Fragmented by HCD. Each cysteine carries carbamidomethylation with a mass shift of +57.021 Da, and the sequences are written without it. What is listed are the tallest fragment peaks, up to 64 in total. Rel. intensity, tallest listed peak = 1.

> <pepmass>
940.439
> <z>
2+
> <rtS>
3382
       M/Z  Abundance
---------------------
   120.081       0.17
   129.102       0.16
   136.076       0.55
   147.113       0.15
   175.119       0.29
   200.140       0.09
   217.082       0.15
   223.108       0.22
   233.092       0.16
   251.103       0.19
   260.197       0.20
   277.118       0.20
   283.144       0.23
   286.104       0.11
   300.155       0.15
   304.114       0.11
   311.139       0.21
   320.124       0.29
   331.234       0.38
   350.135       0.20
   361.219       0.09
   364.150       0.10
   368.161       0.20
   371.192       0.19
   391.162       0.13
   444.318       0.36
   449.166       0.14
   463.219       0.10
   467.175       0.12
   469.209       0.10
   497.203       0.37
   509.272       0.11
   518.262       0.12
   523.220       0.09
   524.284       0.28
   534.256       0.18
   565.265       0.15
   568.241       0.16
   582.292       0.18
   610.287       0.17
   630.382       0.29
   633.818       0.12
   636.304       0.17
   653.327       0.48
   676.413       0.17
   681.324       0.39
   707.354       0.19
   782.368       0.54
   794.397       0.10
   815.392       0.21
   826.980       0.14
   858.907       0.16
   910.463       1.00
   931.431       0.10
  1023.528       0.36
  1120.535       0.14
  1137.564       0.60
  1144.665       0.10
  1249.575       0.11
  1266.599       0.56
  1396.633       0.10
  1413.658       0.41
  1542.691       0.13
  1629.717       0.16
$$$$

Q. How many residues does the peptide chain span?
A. A total of 15 residues.

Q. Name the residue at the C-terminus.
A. R = arginine.

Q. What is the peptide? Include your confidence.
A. YSSEFENIKEEYSVR (very high, 99%)

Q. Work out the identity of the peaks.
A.
ion	m/z
F immonium	120.081
Y immonium	136.076
y1	175.119
internal SE	217.082
a2	223.108
b2-H2O	233.092
b2	251.103
internal EF	277.118
internal SSE-H2O	286.104
internal SSE	304.114
b3-H2O	320.124
y3	361.219
internal SEF	364.150
internal FEN	391.162
b4-H2O	449.166
b4	467.175
y4	524.284
y10++	633.818
y5-NH3	636.304
y5	653.327
y11++	707.354
y6	782.368
y13++	815.392
y14++	858.907
y7	910.463
precursor-H2O++	931.431